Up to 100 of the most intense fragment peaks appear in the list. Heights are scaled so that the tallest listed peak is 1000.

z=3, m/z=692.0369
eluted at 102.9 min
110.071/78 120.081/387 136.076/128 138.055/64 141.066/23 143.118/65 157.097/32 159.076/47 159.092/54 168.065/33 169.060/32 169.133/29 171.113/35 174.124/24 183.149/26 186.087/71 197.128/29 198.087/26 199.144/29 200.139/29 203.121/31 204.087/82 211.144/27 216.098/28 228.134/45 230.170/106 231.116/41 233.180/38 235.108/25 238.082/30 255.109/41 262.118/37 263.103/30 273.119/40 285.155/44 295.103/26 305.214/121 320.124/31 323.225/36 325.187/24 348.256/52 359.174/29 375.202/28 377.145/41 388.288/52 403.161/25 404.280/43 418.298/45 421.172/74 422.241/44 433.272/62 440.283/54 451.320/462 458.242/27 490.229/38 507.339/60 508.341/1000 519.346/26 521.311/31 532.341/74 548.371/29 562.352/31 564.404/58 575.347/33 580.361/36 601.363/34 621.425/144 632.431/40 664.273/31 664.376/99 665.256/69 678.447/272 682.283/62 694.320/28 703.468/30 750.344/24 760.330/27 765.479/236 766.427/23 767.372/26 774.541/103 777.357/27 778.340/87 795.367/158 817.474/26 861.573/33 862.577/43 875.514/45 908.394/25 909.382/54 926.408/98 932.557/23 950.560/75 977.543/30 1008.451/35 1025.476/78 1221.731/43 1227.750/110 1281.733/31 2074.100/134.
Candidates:
- TGFDFNIMVVGQSGLGK[TMTpro] [99%]
PTMs: a TMTpro tag on K17 | Molecular formula: C87[13C]7H149N21[15N]2O27S | Calculated monoisotopic mass: 2073.0890 Da | Matched intensity: 66% | Order taken from the database: T1-G2, F3-D4, F5-N6, G11-Q12
Annotation:
120.081 → imm F
141.066 → b(2)-H2O
143.118 → internal-GL-CO
157.097 → internal-VG
159.076 → b(2)
171.113 → internal-GL
186.087 → internal-GQ
198.087 → internal-QS-H2O
199.144 → internal-VV
200.139 → internal-NI-CO
203.121 → internal-MV-CO
216.098 → internal-QS
228.134 → internal-NI
231.116 → internal-MV
235.108 → internal-FD-CO
255.109 → internal-GQS-H2O
262.118 → internal-FN
263.103 → internal-FD
273.119 → internal-GQS
285.155 → internal-VGQ
305.214 → cleaved tag
320.124 → internal-GFD
359.174 → internal-NIM
375.202 → internal-FNI
377.145 → internal-DFN
403.161 → b(4)-H2O
421.172 → b(4)
451.320 → y(1)
458.242 → internal-NIMV
490.229 → internal-DFNI
508.341 → y(2)
621.425 → y(3)
664.273 → b(6)-H2O
665.256 → b(6)-NH3
678.447 → y(4)
682.283 → b(6)
765.479 → y(5)
767.372 → a(7)
777.357 → b(7)-H2O
778.340 → b(7)-NH3
795.367 → b(7)
908.394 → b(8)-H2O
909.382 → b(8)-NH3
926.408 → b(8)
932.557 → y(7)-H2O
950.560 → y(7)
1008.451 → b(9)-NH3
1025.476 → b(9)
2074.100 → p

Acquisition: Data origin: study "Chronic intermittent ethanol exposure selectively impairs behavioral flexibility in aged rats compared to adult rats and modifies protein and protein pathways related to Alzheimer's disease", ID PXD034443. The sample was prepared from Rattus norvegicus. Proteolytic enzyme: trypsin. The mass spectrometer used for acquisition was Q Exactive HF.